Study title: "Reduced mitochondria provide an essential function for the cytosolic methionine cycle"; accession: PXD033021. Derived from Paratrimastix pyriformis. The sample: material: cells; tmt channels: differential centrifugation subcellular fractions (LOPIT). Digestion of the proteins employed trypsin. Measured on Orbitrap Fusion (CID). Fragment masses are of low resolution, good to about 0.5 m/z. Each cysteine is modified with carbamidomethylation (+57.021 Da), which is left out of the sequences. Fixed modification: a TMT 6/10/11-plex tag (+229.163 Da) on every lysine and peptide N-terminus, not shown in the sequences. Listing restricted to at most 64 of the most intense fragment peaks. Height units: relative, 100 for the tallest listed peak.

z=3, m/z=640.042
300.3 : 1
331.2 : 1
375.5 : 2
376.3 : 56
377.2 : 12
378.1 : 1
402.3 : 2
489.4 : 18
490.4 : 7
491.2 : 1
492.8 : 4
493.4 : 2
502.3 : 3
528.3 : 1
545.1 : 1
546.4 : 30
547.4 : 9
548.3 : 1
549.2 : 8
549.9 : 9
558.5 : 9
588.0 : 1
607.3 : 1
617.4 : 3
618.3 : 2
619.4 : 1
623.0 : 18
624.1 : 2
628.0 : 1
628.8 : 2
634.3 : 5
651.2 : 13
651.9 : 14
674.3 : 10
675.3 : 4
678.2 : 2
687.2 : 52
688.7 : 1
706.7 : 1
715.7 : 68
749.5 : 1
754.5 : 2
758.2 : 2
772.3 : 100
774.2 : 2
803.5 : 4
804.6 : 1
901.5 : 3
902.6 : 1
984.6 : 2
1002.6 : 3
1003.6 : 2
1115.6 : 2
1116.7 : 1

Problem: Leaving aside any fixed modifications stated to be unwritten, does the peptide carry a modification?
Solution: No, nothing to report.

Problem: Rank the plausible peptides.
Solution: TIYFFTIEGAGIK 0.99

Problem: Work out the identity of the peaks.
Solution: 376.3 is y(1); 377.2 is y(1)+i; 489.4 is y(2); 490.4 is y(2)+i; 492.8 is b(6)-H2O²⁺; 546.4 is y(3); 547.4 is y(3)+i; 549.2 is b(7)-H2O²⁺; 558.5 is b(7)²⁺; 617.4 is y(4); 618.3 is y(4)+i; 623.0 is b(8)²⁺; 634.3 is precursor-H2O³⁺; 651.2 is b(9)²⁺; 674.3 is y(5); 675.3 is y(5)+i; 687.2 is b(10)²⁺; 715.7 is b(11)²⁺; 772.3 is b(12)²⁺; 803.5 is y(6); 804.6 is y(6)+i; 901.5 is b(5); 902.6 is b(5)+i; 1002.6 is b(6); 1003.6 is b(6)+i